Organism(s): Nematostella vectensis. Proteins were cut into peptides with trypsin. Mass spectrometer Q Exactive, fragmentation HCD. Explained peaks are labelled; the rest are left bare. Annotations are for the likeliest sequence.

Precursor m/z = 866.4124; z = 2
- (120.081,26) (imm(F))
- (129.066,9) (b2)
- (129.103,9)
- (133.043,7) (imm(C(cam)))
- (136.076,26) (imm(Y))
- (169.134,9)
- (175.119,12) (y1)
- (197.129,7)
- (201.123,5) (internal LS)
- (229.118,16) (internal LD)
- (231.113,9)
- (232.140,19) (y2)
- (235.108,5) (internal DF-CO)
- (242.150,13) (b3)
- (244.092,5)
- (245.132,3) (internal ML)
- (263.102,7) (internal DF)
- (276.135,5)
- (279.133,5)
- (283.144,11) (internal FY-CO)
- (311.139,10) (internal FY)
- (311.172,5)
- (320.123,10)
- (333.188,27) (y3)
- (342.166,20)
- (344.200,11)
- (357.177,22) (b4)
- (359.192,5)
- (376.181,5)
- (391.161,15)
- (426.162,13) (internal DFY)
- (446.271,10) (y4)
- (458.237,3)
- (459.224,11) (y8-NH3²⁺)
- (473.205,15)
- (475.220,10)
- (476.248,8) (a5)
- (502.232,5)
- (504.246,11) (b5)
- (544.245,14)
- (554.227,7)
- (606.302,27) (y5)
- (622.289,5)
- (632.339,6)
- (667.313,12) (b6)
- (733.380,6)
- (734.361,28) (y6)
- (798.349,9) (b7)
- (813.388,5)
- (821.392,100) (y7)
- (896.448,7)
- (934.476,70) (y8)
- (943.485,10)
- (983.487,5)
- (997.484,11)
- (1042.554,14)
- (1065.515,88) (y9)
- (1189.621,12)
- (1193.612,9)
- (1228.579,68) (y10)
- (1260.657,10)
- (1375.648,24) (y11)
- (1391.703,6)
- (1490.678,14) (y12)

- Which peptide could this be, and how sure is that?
  1) GALDFYMLSQC(+57.02)ITGR [firm, 99%]

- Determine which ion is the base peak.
  You are looking at y7 at m/z 821.392, which corresponds to the last 7 residues (SQCITGR), charge 1+.

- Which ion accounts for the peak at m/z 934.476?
  Peak at m/z 934.476, assigned y8: the last 8 residues (LSQCITGR), charge 1+.

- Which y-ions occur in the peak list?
  y1, y2, y3, y4, y5, y6, y7, y8, y9, y10, y11 and y12.